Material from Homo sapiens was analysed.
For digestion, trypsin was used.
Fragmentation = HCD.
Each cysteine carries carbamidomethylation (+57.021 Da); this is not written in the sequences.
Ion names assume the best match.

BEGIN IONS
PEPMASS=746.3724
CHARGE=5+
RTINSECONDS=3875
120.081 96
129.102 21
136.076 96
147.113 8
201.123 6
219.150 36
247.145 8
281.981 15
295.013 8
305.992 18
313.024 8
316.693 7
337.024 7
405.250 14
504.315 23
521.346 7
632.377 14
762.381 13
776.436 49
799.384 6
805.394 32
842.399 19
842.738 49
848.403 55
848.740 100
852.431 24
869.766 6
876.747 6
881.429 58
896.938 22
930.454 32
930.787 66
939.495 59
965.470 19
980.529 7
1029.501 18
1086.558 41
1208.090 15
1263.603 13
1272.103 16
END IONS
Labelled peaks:
| m/z | ion |
|---|---|
| 147.113 | y(1) +K |
| 852.431 | y(6) |
| 980.529 | y(7) +K |
| 896.938 | y(13)²⁺ |
| 965.470 | y(14)²⁺ +H |
| 1029.501 | y(15)²⁺ +Q |
| 762.381 | y(17)³⁺ +NL |
| 805.394 | y(18)³⁺ +E |
| 1272.103 | y(19)²⁺ +E |
| 848.403 | y(19)³⁺ |
| 881.429 | y(20)³⁺ +V |
| 930.454 | y(21)³⁺ +F |
| 405.250 | b(3) +KYI |
| 504.315 | b(4) +V |
| 632.377 | b(5) +Q |
| 316.693 | b(5)²⁺ |
| 776.436 | b(7) +SG |
| 939.495 | b(8) +Y |
| 1086.558 | b(9) +F |
| 129.102 | y(1)-H2O |
| 1263.603 | y(19)-NH3²⁺ |
| 219.150 | internal-FV-CO |
| 247.145 | internal-FV |
| 120.081 | imm(F) |
| 136.076 | imm(Y) |
| 848.740 | y(19)³⁺ 13C |
| 930.787 | y(21)³⁺ 13C |
Sequences that fit:
1. KYIVQSGYFVEENLQHWSYFQTKWENYLK | 99%
Calculated monoisotopic mass: 3726.8147 Da
Source protein: ADP-ribosylhydrolase ARH1 (ADPRH, P54922)
Protein positions: 204-232
Protein's organism: Homo sapiens
Observed mass: 3726.826 Da
Order not fixed by the main ion series: K1-I3, S6-G7, N13-L14, W17-T22, W24-L28